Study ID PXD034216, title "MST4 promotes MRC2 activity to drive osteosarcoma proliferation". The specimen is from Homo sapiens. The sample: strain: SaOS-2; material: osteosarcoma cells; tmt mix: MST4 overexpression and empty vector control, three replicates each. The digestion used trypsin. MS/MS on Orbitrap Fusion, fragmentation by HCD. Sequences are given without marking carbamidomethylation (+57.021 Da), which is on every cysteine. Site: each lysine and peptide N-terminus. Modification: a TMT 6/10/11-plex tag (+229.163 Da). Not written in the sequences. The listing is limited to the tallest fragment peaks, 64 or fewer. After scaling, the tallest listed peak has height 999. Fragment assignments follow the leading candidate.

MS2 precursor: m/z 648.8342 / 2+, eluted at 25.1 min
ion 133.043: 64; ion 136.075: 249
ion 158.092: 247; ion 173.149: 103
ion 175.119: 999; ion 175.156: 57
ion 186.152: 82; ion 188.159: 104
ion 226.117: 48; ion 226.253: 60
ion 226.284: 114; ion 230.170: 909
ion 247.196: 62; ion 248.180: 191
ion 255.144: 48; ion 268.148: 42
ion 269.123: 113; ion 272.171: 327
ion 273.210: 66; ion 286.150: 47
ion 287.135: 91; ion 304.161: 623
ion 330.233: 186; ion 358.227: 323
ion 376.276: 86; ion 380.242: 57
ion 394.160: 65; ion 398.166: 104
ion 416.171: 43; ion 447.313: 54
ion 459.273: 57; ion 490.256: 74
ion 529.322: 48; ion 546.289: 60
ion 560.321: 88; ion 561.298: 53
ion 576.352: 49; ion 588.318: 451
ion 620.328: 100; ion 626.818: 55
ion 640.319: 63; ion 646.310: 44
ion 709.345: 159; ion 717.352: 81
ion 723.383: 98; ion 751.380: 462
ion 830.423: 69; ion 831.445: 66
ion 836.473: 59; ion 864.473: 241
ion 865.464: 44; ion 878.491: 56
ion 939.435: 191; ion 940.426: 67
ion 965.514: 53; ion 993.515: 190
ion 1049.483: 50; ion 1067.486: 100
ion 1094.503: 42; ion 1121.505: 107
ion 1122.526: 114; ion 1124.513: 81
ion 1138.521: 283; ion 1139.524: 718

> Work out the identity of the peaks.
y(1) +R (175.119) | y(2) +E (304.161) | y(4) +LE (546.289) | y(5) +Y (709.345) | y(7) +TE (939.435) | b(1) +Q (358.227) | b(2) +T (459.273) | b(3) +E (588.318) | b(4) +Y (751.380) | b(5) +L (864.473) | b(6) +E (993.515) | y(1)-NH3 (158.092) | y(2)-H2O (286.150) | y(2)-NH3 (287.135) | y(3)-NH3 (416.171) | a(1) (330.233) | a(3) (560.321) | a(4) (723.383) | a(5) (836.473) | a(6) (965.514) | precursor-NH3++ (640.319) | int TEY (394.160) | imm(Y) (136.075) | cleaved tag (230.170)

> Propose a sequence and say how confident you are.
QTEYLEER
Assignment confidence: 99%

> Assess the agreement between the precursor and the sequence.
The computed m/z is 648.8353; the error is therefore -1.7 ppm.